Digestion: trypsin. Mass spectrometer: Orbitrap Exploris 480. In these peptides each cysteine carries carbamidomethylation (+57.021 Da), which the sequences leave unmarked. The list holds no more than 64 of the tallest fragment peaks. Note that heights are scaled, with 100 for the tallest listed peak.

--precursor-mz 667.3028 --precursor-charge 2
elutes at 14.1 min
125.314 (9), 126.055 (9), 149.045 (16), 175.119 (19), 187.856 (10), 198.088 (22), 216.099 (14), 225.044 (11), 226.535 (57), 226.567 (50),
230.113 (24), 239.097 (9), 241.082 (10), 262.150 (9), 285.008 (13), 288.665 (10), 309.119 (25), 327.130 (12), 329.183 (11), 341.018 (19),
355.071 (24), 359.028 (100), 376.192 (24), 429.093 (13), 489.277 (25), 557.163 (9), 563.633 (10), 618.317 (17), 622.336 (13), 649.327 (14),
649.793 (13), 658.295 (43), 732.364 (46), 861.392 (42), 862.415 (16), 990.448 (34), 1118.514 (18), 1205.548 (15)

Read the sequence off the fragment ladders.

The precursor at m/z 667.3028, charge 2+, has a neutral mass of 1332.591 Da.

y fragments, read from the C-terminus, starting with one water and one proton (19.018):
y1 175.119: +156.101 = R
y2 262.150: +87.031 = S
y3 376.192: +114.042 = N
y4 489.277: +113.085 = L/I
y5 618.317: +129.040 = E
y6 732.364: +114.047 = N
y7 861.392: +129.028 = E
y8 990.448: +129.056 = E
y9 1118.514: +128.066 = Q
y10 1205.548: +87.034 = S
Delta mass, final y ion to intact peptide (MH+): 128.05 = Q

This spectrum was matched to QSQEENELNSR, which has a computed mass of 1332.591 Da. Caveat: nothing in these steps tells L from I.

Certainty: 99%
Identified fragments: y1 at 175.119 | b2-H2O at 198.088 | b2 at 216.099 | y2 at 262.150 | b3-NH3 at 327.130 | y3 at 376.192 | y4 at 489.277 | y5 at 618.317 | parent-H2O^2+ at 658.295 | y6 at 732.364 | y7 at 861.392 | y8 at 990.448 | y9 at 1118.514 | y10 at 1205.548